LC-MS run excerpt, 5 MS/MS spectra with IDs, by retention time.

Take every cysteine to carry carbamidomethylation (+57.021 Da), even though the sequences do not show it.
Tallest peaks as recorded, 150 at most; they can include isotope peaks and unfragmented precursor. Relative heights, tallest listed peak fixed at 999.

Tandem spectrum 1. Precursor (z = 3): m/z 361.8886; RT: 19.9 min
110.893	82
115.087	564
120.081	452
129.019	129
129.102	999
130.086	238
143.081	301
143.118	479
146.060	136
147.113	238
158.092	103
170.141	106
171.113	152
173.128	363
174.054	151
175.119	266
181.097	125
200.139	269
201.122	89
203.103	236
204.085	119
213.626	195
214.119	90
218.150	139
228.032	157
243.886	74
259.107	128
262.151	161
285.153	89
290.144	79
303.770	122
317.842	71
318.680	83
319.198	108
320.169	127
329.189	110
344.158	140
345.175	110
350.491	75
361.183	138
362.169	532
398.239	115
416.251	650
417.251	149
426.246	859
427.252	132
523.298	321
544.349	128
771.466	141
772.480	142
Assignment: AAAVNIKPTAK (99%)
PTMs: none
Formula: C48H86N14O14
Monoisotopic mass: 1082.6448 Da
Error: -0.8 ppm
Cleavages seen: 8 of 10
Peak labels:
y1: 147.113
y2: 218.150
y3: 319.198
y4: 416.251
y5: 544.349
y7: 771.466
b2: 143.081
b3: 214.119
y1-H2O: 129.102
y1-NH3: 130.086
y2-H2O: 200.139
y2-NH3: 201.122
y4-H2O: 398.239
a2: 115.087
internal AVN: 285.153
y4+i: 417.251

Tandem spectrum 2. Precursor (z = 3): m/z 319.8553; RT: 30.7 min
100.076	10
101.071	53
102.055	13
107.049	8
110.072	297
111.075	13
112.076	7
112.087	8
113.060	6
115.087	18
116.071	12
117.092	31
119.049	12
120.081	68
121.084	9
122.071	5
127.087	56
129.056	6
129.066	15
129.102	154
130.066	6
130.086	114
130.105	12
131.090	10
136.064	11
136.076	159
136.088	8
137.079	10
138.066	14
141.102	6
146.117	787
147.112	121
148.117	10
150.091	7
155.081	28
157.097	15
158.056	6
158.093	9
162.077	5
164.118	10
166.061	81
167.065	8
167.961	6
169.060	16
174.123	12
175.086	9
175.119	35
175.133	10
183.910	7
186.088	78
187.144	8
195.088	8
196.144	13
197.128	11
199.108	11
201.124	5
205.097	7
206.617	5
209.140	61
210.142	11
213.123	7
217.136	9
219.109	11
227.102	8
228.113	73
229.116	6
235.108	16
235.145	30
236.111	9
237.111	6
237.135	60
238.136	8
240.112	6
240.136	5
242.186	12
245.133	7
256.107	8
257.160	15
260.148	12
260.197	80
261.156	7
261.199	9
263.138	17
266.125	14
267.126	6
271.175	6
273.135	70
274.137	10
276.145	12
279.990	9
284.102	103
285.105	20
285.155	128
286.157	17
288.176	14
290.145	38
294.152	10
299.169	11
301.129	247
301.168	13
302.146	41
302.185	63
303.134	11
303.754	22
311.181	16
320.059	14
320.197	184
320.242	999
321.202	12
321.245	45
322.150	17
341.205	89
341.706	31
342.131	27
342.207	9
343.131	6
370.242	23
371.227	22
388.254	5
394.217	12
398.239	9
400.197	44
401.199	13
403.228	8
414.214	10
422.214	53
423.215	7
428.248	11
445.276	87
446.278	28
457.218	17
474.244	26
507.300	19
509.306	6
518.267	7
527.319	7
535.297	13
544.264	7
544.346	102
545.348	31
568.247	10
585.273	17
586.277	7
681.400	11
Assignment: IYHVGQIK (99%)
PTMs: none
Formula: C45H72N12O11
Monoisotopic mass: 956.5444 Da
Error: -0.3 ppm
Cleavages seen: 6 of 7
Peak labels:
y1: 147.112
y2: 260.197
y3: 388.254
y4: 445.276
y5: 544.346
y6: 681.400
y6²⁺: 341.205
b3: 414.214
y1-H2O: 129.102
y1-NH3: 130.086
y2-H2O: 242.186
y3-H2O: 370.242
y3-NH3: 371.227
y4-NH3: 428.248
y5-NH3: 527.319
internal VGQ: 285.155
internal GQI: 299.169
internal VGQI: 398.239
internal YHV: 400.197
internal HVGQ: 422.214
internal YHVG: 457.218
imm. Q: 101.071
imm. H: 110.072
imm. Y: 136.076
imm. H+i: 111.075
y1-H2O+i: 130.105
y1-NH3+i: 131.090
imm. Y+i: 137.079
y1+i: 148.117
y2+i: 261.199
internal VGQ+i: 286.157
y6²⁺+i: 341.706
y6²⁺+2i: 342.207
internal YHV+i: 401.199
internal HVGQ+i: 423.215
y4+i: 446.278
y5+i: 545.348

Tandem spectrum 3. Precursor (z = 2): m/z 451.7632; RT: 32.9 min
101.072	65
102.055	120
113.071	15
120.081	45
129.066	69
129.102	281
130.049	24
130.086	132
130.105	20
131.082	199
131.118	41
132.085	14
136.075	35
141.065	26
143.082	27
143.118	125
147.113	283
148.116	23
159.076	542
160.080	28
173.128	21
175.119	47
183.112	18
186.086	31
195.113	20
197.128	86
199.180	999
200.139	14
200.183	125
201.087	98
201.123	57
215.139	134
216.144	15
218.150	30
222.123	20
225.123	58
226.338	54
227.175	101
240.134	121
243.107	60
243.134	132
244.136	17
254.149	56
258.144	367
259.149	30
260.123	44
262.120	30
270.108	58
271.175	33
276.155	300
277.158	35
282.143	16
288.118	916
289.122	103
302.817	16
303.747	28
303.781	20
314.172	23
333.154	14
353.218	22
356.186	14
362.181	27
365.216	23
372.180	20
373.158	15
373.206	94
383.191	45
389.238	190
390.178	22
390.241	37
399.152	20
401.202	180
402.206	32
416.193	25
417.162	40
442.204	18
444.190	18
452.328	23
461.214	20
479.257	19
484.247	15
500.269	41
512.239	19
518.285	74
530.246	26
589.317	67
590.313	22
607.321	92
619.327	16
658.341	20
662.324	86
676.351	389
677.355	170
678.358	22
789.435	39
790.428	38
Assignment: LISAEIEK (99%)
PTMs: none
Formula: C40H71N9O14
Monoisotopic mass: 901.5120 Da
Error: -0.2 ppm
Cleavages seen: 7 of 7
Peak labels:
y1: 147.113
y2: 276.155
y3: 389.238
y4: 518.285
y5: 589.317
y6: 676.351
y7: 789.435
b2: 227.175
y1-H2O: 129.102
y1-NH3: 130.086
y2-H2O: 258.144
y4-H2O: 500.269
y6-H2O: 658.341
a2: 199.180
internal SAE-H2O: 270.108
internal SAE: 288.118
internal AEI: 314.172
internal ISAE: 401.202
imm. E: 102.055
y1-H2O+i: 130.105
y1+i: 148.116
a2+i: 200.183
y2-H2O+i: 259.149
y2+i: 277.158
internal SAE+i: 289.122
y3+i: 390.241
internal ISAE+i: 402.206
y6+i: 677.355
y6+2i: 678.358

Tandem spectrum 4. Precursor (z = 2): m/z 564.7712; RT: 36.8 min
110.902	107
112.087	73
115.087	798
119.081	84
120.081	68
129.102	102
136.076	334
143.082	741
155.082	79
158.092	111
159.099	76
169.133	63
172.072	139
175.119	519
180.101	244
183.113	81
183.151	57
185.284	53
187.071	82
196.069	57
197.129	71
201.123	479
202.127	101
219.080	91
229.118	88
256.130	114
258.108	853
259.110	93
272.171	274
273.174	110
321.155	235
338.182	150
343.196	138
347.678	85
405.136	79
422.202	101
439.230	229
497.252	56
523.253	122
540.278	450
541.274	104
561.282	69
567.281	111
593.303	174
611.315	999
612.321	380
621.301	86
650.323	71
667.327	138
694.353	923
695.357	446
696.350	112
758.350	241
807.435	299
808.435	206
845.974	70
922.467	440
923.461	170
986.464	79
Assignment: AADLM[+15.9949]ATTYR (99%)
PTMs: oxidation on M5
Formula: C47H77N13O17S
Monoisotopic mass: 1127.5281 Da
Error: -0.2 ppm
Cleavages seen: 8 of 9
Peak labels:
y1: 175.119
y2: 338.182
y3: 439.230
y4: 540.278
y5: 611.315
y6: 758.350
y8: 986.464
b2: 143.082
b3: 258.108
y1-NH3: 158.092
y2-NH3: 321.155
y3-NH3: 422.202
y4-NH3: 523.253
y5-H2O: 593.303
y6-CH4SO: 694.353
y7-CH4SO: 807.435
y8-CH4SO: 922.467
a2: 115.087
internal AD: 187.071
internal DL-CO: 201.123
internal M[+15.9949]A: 219.080
internal DL: 229.118
imm. R-NH3: 112.087
imm. Y: 136.076
internal DL-CO+i: 202.127
b3+i: 259.110
y5+i: 612.321
y6-CH4SO+i: 695.357
y7-CH4SO+i: 808.435

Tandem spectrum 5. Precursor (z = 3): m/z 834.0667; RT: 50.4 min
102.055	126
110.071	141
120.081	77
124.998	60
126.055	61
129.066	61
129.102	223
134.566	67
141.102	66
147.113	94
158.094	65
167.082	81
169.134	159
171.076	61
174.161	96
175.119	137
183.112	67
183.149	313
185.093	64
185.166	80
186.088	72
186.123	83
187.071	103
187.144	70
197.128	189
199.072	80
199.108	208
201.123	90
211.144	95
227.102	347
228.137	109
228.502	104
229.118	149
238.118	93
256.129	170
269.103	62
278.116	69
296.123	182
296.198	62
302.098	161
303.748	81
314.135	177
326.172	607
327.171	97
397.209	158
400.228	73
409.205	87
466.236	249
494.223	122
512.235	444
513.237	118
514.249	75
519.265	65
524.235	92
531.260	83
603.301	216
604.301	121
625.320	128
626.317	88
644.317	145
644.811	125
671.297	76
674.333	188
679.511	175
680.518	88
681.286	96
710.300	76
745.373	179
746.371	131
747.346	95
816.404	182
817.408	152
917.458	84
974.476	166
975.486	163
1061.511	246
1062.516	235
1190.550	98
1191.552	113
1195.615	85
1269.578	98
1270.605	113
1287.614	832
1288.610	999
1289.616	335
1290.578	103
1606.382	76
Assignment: ESPLDADLVSSVPESGTAAAHGYAR (99%)
PTMs: none
Formula: C106H166N30O40
Monoisotopic mass: 2499.1878 Da
Error: -3.8 ppm
Cleavages seen: 12 of 24
Peak labels:
y1: 175.119
y4: 466.236
y5: 603.301
y6: 674.333
y7: 745.373
y8: 816.404
y9: 917.458
y10: 974.476
y11: 1061.511
y11²⁺: 531.260
y12: 1190.550
y13: 1287.614
y13²⁺: 644.317
b3: 314.135
y1-NH3: 158.094
y13-H2O: 1269.578
y13-NH3: 1270.605
b2-H2O: 199.072
b3-H2O: 296.123
b4-H2O: 409.205
b5-H2O: 524.235
b7-H2O: 710.300
a1: 102.055
internal DAD: 302.098
internal PLD: 326.172
internal PLDA: 397.209
internal PLDAD: 512.235
internal PLDADL: 625.320
imm. H: 110.071
internal PLDAD+i: 513.237
y5+i: 604.301
internal PLDADL+i: 626.317
y7+i: 746.371
y8+i: 817.408
y10+i: 975.486
y11+i: 1062.516
y12+i: 1191.552
y13+i: 1288.610
y13+2i: 1289.616

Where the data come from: The sample analysed here came from Drosophila melanogaster. The study asks how Drosophila Neuroligin 2 (DNlg2) controls F-actin assembly at the neuromuscular junction. Mass spectrometry was used to find DNlg2-interacting proteins. One experiment used GFP-Trap pull-down of EGFP-tagged DNlg2 against a GFP-only control. The other used GST pull-downs of the extracellular and intracellular DNlg2 fragments incubated with adult fly head lysate. Recorded for this sample: extract: affinity pull-down. The sample was digested using trypsin. Spectra were recorded on Q Exactive using HCD fragmentation.